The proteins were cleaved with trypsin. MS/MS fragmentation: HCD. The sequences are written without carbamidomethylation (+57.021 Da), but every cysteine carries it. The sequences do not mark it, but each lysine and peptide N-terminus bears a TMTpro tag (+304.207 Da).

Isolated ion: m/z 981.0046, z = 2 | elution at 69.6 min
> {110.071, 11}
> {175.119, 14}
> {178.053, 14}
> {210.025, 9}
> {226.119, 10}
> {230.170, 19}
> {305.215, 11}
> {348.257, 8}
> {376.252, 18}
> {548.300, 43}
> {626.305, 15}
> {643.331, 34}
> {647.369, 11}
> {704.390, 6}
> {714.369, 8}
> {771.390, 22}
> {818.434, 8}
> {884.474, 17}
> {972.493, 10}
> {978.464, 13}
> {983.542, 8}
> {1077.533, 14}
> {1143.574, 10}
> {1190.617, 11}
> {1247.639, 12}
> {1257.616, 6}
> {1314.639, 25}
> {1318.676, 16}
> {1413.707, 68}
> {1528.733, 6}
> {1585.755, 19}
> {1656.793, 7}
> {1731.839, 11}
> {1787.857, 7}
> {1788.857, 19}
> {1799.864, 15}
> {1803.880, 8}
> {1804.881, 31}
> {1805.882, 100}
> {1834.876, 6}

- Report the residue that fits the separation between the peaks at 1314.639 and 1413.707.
  The difference is 99.068, which corresponds to valine (V), residue mass 99.068.

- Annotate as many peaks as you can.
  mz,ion
175.119,y1
643.331,y5
714.369,y6
771.390,y7
884.474,y8
983.542,y9
1143.574,y10
1257.616,y11
1314.639,y12
1413.707,y13
1528.733,y14
1585.755,y15
376.252,b1
548.300,b3
647.369,b4
704.390,b5
818.434,b6
978.464,b7
1077.533,b8
1190.617,b9
1247.639,b10
1318.676,b11
626.305,y5-NH3
348.257,a1
972.493,prec-NH3 2+
226.119,int(PQ)
305.215,cleaved tag

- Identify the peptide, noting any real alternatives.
  AGDVGNCVLGAPQWGR
Match probability: 99%
Could also be: n/a

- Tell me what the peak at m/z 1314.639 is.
  Peak m/z 1314.639 -> y12: the last 12 residues (GNCVLGAPQWGR), charge 1+.